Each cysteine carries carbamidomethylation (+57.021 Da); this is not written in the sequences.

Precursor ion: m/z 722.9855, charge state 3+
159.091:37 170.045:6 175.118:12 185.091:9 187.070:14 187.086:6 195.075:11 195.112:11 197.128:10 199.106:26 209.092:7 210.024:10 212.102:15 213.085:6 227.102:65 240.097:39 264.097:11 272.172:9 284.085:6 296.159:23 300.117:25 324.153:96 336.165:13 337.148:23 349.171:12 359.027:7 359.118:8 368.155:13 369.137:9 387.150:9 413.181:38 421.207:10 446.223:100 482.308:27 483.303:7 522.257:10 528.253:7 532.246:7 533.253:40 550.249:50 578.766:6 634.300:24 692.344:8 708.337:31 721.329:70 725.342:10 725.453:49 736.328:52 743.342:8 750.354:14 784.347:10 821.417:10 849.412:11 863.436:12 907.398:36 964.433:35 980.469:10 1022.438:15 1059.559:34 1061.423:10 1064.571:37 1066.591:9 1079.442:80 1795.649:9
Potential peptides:
#1 (pyro)-QQPPEPEWIGDGESTSPSDK - very strong, 99%
Mods: cyclisation to pyroglutamate on the N-terminus | Matched intensity: 58% | Source protein: ATP-binding cassette sub-family F member 1 (ABCF1, Q8NE71) | Protein's organism: Homo sapiens | Stretches of unproven order: Q1-Q2, P4-I9, G12-E13, S18-K20
Assignments: W immonium at 159.091, a(2)+ at 212.102, b(2)+ at 240.097, int PSD at 300.117, int PPE at 324.153, b(3)+ at 337.148, y(3)+ at 349.171, int GDGE at 359.118, int SPSD at 387.150, int PEW at 413.181, int PPEP at 421.207, y(4)+ at 446.223, y(5)+ at 533.253, int PPEPE at 550.249, y(6)+ at 634.300, y(7)+ at 721.329, int PPEPEW at 736.328, y(9)+ at 907.398, y(18)++ at 964.433, y(10)+ at 1022.438, y(11)-H2O+ at 1061.423, y(11)+ at 1079.442

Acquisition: The sample under study is from Homo sapiens. Proteogenomic study of the HEK-293 human cell line that searched shotgun proteome data against a customised database built from exome data to find coding genomic variants at the proteome level. The runs are HEK-293 lysate digests, mostly a fractionated series with repeat injections, plus a few unfractionated runs. Recorded for this sample: strain: HEK-293; material: cells; method: Q Exactive shotgun LC-MS/MS. The proteins were cleaved with trypsin. Acquired with HCD fragmentation.